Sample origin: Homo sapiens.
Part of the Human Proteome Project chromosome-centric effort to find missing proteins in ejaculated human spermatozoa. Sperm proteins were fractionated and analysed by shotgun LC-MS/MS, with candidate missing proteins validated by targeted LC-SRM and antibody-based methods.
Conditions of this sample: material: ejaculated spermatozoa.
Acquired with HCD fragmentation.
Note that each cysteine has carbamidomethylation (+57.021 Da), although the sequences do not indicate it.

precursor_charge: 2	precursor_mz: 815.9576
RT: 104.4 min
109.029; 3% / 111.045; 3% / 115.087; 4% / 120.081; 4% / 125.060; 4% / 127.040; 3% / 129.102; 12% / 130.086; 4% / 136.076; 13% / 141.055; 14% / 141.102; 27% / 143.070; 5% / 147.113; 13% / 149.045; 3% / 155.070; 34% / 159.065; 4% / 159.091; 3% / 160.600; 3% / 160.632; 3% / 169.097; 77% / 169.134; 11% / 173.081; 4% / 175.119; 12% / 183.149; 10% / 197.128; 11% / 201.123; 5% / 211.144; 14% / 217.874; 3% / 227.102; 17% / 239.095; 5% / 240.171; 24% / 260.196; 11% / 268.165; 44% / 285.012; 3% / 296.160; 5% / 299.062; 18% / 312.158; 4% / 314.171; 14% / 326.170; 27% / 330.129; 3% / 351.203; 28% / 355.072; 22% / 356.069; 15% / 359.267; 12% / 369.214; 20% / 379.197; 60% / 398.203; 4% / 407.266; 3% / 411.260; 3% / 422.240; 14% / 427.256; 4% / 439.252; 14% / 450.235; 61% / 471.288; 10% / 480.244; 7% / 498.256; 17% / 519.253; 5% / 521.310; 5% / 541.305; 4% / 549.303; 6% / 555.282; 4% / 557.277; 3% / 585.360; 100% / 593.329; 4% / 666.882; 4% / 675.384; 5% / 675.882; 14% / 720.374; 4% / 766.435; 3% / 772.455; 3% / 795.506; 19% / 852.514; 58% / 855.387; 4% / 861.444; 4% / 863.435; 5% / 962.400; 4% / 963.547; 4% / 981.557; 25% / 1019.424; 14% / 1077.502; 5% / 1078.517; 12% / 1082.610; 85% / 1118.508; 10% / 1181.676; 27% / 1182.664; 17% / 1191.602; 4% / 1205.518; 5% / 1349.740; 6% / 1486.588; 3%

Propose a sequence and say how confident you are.
(pyro)-QAVPAVTEGPIPEVLK
ID confidence: 0.99
Alternative assignments: -

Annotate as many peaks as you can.
129.10 y1-H2O; 130.09 y1-NH3; 141.10 internal PA-CO; 147.11 y1; 169.10 internal PA; 169.13 internal VP-CO; 183.15 internal PI-CO; 197.13 internal VP; 201.12 internal VT; 211.14 internal PI; 227.10 internal PE; 260.20 y2; 268.17 internal AVP; 326.17 internal PEV; 351.20 a4; 359.27 y3; 369.21 internal PAVT; 379.20 b4; 422.24 a5; 439.25 internal IPEV; 450.24 b5; 498.26 internal PAVTE; 521.31 a6; 549.30 b6; 585.36 y5; 666.88 y13-NH3²⁺; 675.38 y13²⁺; 795.51 y7; 852.51 y8; 963.55 y9-H2O; 981.56 y9; 1082.61 y10; 1181.68 y11

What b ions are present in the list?
b4, b5 and b6.

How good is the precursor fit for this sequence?
The expected m/z is 815.9562, making the error +1.8 ppm.

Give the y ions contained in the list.
y1, y2, y3, y5, y7, y8, y9, y10, y11 and y13.